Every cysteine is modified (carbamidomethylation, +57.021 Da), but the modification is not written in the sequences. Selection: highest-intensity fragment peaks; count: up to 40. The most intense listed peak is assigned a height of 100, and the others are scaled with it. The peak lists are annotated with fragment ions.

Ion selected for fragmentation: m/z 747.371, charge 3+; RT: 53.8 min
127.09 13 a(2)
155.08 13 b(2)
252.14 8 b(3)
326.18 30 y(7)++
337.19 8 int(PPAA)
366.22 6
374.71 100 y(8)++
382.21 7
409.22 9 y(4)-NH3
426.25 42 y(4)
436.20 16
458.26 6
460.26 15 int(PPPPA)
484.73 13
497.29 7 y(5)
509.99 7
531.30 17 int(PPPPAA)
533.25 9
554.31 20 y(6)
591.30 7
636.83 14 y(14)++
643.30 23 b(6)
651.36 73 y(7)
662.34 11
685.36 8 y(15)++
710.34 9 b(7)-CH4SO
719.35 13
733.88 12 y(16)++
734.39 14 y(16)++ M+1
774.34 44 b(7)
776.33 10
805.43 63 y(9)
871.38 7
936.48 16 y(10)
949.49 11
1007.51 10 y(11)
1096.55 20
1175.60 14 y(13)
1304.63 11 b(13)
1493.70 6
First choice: GPPMLM[+15.9949]MPPPPAAMGPPGAPPGR
Estimated confidence: moderate, 65%
Alternative assignments: GPPM[+15.9949]LMMPPPPAAMGPPGAPPGR [very low, 30%]
Localization is not certain.
Protein's organism: Homo sapiens | Measured neutral mass: 2239.091 Da

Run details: The sample material stems from Homo sapiens. Method used for fragmentation: HCD.